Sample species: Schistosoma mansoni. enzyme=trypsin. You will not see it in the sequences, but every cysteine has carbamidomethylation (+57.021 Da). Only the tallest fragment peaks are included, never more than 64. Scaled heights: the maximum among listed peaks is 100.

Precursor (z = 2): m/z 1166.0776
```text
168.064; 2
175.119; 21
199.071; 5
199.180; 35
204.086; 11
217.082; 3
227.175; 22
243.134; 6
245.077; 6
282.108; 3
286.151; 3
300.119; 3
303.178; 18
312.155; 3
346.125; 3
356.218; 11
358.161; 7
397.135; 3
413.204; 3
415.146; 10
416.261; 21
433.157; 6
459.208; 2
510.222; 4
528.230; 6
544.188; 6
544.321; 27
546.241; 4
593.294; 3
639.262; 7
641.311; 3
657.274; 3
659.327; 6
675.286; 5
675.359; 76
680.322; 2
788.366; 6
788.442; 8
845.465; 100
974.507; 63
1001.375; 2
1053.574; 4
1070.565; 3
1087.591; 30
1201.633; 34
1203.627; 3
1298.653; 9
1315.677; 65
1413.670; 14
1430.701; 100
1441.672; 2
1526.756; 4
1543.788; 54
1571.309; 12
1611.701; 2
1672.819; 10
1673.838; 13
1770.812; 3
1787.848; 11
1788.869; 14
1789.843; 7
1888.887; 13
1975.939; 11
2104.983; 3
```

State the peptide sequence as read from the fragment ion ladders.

With a charge of 2+, the precursor at m/z 1166.0776 amounts to 2330.141 Da as a neutral molecule.

y-ion series, C-terminus onward, starting at 19.018 (water plus a proton):
y1 175.119: +156.101 = R
y2 303.178: +128.059 = Q
y3 416.261: +113.083 = L/I
y4 544.321: +128.060 = Q
y5 675.359: +131.038 = M
y6 788.442: +113.083 = L/I
y7 845.465: +57.023 = G
y8 974.507: +129.042 = E
y9 1087.591: +113.084 = L/I
y10 1201.633: +114.042 = N
y11 1315.677: +114.044 = N
y12 1430.701: +115.024 = D
y13 1543.788: +113.087 = L/I
y14 1672.819: +129.031 = E
y? 1975.939: +303.120 = a gap consistent with M(+15.99) + R
y? 2104.983: +129.044 = E
How far from the last y ion to MH+? 226.16 = tentatively L/I + L/I

b ions read from the N-terminal end; the starting point is a proton (1.007):
b2 227.175: +226.168 = tentatively L/I + L/I
b3 356.218: +129.043 = E
b? 659.327: +303.109 = an unread stretch
b? 788.366: +129.039 = E
b? 1787.848: +999.482 = an unread stretch

Result: [gap 226.168]E[gap 303.109]ELDNNLEGLMQLQR, incomplete where a mass is shown. Mass does not tell L from I, so L stands for either.

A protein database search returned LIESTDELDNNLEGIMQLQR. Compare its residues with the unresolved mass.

226.168 Da is LI, whose residues add up to 226.168.
303.109 Da is STD, whose residues add up to 303.107.
Whole peptide: calculated 2330.142 Da, measured 2330.141.

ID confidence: high
Labelled peaks: {"y1": 175.119, "y2": 303.178, "y3": 416.261, "y4": 544.321, "y5": 675.359, "y6": 788.442, "y7": 845.465, "y8": 974.507, "y9": 1087.591, "y10": 1201.633, "y11": 1315.677, "y12": 1430.701, "y13": 1543.788, "y14": 1672.819, "y17": 1975.939, "y18": 2104.983, "b2": 227.175, "b3": 356.218, "b6": 659.327, "b7": 788.366, "b16": 1787.848, "y2-NH3": 286.151, "y9-NH3": 1070.565, "y11-NH3": 1298.653, "y12-NH3": 1413.670, "y13-NH3": 1526.756, "b6-H2O": 641.311, "b16-NH3": 1770.812, "a2": 199.180, "internal-ES-H2O": 199.071, "internal-ES": 217.082, "internal-IE": 243.134, "internal-DE": 245.077, "internal-TDE": 346.125, "internal-DEL": 358.161, "internal-ESTD": 433.157, "internal-TDEL": 459.208}